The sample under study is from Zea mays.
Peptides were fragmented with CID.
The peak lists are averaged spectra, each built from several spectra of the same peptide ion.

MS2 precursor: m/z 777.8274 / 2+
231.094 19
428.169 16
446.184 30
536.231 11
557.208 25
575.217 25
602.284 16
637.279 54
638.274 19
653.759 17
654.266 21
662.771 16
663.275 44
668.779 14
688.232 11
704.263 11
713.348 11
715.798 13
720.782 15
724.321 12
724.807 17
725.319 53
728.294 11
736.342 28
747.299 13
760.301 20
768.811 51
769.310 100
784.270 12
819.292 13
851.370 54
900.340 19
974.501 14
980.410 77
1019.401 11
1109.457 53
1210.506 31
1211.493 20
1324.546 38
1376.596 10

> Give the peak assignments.
y(4) at 536.231; y(5) +T at 637.279; y(6) +V at 736.342; y(7) +D at 851.370; y(8) +E at 980.410; y(9) +E at 1109.457; y(10) +T at 1210.506; y(11) +N at 1324.546; y(11)²⁺ at 662.771; b(2) +TE at 231.094; b(4) +NT at 446.184; b(5) +E at 575.217; b(6) +E at 704.263; b(7) +D at 819.292; b(9) +VT at 1019.401; y(11)-H2O²⁺ at 653.759; y(11)-NH3²⁺ at 654.266; b(4)-H2O at 428.169; b(5)-H2O at 557.208; b(8)-H2O at 900.340; precursor-H2O²⁺ at 768.811; precursor-NH3²⁺ at 769.310; y(5)+i at 638.274; y(10)+i at 1211.493

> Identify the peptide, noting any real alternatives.
TENTEEDVTEEMK
ID confidence: 99%

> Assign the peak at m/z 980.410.
The ion y(8) gives the peak at m/z 980.410; it corresponds to the last 8 residues (EDVTEEMK), charge 1+.

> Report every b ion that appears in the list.
b2, b4, b5, b6, b7 and b9.